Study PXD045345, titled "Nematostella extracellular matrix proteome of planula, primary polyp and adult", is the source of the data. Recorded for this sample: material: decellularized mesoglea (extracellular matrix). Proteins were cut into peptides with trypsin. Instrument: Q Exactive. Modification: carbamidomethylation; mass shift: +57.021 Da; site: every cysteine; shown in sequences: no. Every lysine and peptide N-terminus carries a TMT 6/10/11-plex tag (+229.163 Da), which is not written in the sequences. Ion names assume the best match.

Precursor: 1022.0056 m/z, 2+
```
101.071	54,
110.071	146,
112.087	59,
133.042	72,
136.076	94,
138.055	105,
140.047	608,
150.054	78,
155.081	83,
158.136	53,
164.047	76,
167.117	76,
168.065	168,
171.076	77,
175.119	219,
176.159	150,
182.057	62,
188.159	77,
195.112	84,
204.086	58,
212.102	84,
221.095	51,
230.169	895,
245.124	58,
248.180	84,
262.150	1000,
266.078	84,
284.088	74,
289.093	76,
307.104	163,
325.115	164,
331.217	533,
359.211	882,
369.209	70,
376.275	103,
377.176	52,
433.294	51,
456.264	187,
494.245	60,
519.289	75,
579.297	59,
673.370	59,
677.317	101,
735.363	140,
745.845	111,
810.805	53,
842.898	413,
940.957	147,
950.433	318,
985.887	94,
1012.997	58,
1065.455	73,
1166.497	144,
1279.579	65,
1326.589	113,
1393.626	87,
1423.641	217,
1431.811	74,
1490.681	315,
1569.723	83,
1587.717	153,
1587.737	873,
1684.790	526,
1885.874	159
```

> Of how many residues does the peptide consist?
16 residues.

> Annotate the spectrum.
y1 +R 175.119 | y2 +S 262.150 | y3 +D 377.176 | y6 +SNV 677.317 | y8 +CI 950.433 | y9 +D 1065.455 | y10 +T 1166.497 | y11 +L 1279.579 | y12 +N 1393.626 | y13 +P 1490.681 | y13^2+ 745.845 | y14 +P 1587.737 | y15 +P 1684.790 | y15^2+ 842.898 | b1 +E 359.211 | b2 +P 456.264 | y2-NH3 245.124 | y14-H2O 1569.723 | a1 331.217 | prec-H2O^2+ 1012.997 | internal-PP-CO 167.117 | internal-PP 195.112 | internal-PN 212.102 | internal-PPPNL 519.289 | Imm-R-NH3 112.087 | Imm-C(cam) 133.042 | tag ion 230.169

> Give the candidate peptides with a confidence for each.
- EPPPNLTDCISNVDSR (firm)

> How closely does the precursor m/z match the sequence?
The computed m/z is 1022.0044; the error is therefore +1.2 ppm.

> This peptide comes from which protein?
Charged multivesicular body protein 5 (NEMVEDRAFT_v1g233999, A7RHP5), residues 12 to 27.